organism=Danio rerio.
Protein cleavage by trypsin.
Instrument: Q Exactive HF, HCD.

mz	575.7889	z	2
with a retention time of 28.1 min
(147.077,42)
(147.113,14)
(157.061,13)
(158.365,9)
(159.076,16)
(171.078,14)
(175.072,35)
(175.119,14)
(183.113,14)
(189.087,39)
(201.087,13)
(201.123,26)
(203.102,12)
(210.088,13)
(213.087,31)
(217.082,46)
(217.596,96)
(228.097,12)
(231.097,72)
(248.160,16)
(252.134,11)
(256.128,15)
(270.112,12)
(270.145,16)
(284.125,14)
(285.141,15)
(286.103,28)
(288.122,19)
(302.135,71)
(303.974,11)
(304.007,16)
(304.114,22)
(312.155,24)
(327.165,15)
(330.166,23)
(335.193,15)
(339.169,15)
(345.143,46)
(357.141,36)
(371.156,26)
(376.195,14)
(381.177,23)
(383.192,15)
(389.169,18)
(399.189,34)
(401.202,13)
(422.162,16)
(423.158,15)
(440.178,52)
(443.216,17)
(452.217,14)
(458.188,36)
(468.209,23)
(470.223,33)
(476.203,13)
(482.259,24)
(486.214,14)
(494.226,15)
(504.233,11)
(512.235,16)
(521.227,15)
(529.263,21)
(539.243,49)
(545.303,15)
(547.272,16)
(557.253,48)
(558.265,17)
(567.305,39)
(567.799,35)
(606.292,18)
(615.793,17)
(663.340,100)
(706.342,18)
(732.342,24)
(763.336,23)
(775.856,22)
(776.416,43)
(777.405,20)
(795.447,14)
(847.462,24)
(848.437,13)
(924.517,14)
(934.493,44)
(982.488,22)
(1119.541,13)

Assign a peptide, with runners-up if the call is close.
SESALSTVSNR (99%)

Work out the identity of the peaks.
175.119: y1
189.087: a2
217.082: b2
286.103: b3-H2O
304.114: b3
357.141: b4-H2O
376.195: y3
401.202: ESAL internal
470.223: b5-H2O
557.253: b6-H2O
663.340: y6
776.416: y7
847.462: y8
934.493: y9
Probably mixed in: SSSSEQHTDANVFSTK/3 at m/z 575.60, with y1 147.113, b2 175.072, y2 248.160, y3 335.193, y4 482.259, y9 982.488, y10 1119.541